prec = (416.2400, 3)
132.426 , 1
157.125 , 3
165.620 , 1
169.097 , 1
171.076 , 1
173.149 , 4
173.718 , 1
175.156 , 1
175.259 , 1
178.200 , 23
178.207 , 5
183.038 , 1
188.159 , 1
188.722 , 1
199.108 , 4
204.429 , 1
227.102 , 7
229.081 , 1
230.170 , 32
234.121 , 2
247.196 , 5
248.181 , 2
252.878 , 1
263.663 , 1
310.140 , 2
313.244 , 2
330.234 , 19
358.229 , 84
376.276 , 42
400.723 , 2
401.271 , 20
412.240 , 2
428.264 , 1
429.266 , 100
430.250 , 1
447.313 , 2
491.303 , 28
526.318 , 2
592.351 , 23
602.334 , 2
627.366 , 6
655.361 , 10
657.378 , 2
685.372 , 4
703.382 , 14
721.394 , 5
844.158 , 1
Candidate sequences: {"[+229.1629]-QAPETDK[+229.1629]": 0.99}
Error: +0.9 ppm | Bond coverage: 6 of 6 | Protein: Protein LYRIC (Mtdh, Q80WJ7)
Fragment annotation:
* 429.266 = b2+
* 358.229 = b1+
* 376.276 = y1+
* 230.170 = cleaved tag
* 491.303 = y2+
* 592.351 = y3+
* 401.271 = a2+
* 330.234 = a1+
* 703.382 = y4-H2O+
* 655.361 = b4+
* 227.102 = int. PE
* 627.366 = a4+
* 721.394 = y4+
* 199.108 = int. PE-CO
* 412.240 = b2-NH3+
* 526.318 = b3+
* 400.723 = y5-H2O++
* 169.097 = int. AP

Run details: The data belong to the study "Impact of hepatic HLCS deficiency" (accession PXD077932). Source organism: Mus musculus. Sample details: run type: fraction series; material: liver; genotype: Hlcs floxed; time: 24 h fasted; tmt mix: eGFP-injected control and iCre-injected Hlcs liver knockout; fraction: 21. The proteins had been digested by trypsin. Instrument: Orbitrap Fusion Lumos (fragmentation by HCD).